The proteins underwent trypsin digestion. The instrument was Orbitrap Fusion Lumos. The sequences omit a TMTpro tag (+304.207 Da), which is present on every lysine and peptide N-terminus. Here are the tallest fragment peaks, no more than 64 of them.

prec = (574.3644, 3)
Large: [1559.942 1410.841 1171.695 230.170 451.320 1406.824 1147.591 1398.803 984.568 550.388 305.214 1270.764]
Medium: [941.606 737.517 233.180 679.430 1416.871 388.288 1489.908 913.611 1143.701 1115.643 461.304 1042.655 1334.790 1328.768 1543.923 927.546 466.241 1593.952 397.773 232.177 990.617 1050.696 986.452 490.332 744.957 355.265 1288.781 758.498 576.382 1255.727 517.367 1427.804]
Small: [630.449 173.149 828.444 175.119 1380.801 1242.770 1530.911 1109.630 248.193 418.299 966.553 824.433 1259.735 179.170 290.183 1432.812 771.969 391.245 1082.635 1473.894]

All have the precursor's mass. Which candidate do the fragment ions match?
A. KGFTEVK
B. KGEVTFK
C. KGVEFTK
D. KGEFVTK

A. Matches among the b and y ions: 11 for A, 6 for B, 6 for C and 6 for D.

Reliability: 99%
Ion assignments:
tag ion	305.214
b2²⁺	397.773
y1	451.320
y2	550.388
y3	679.430
b1	737.517
a3	913.611
y5	927.546
b3	941.606
y6-H2O	966.553
y6	984.568
b4	1042.655
a5	1143.701
b5	1171.695
a6	1242.770
b6	1270.764